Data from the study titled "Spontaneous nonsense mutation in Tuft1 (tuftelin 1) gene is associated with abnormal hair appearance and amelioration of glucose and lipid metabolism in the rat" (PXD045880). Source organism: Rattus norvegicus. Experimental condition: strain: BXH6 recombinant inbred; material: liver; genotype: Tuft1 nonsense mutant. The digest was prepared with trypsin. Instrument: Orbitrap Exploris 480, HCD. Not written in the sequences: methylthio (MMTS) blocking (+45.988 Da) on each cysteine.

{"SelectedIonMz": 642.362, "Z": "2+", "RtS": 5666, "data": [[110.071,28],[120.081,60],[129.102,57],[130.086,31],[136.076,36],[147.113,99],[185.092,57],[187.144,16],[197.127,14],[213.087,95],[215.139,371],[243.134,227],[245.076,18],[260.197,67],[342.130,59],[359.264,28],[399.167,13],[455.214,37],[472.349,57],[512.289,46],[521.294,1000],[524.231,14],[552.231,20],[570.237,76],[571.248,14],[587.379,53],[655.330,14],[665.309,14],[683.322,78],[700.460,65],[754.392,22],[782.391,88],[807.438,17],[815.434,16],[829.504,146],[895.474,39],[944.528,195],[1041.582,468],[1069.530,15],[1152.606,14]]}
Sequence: LEPDELDLVLK
P(correct): 99%
Elemental formula: C58H98N12O20 | Intensity explained: 88% | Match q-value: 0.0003 | Stretches of unproven order: L1-E2
Identified fragments: 147.113 is y1 | 260.197 is y2 | 359.264 is y3 | 472.349 is y4 | 587.379 is y5 | 700.460 is y6 | 829.504 is y7 | 944.528 is y8 | 1041.582 is y9 | 521.294 is y9^2 | 243.134 is b2 | 455.214 is b4 | 129.102 is y1-H2O | 130.086 is y1-NH3 | 512.289 is y9-H2O^2 | 1152.606 is y10-H2O | 215.139 is a2 | 185.092 is int(PD-CO) | 213.087 is int(PD) | 245.076 is int(DE) | 342.130 is int(EPD) | 570.237 is int(PDELD) | 683.322 is int(PDELDL)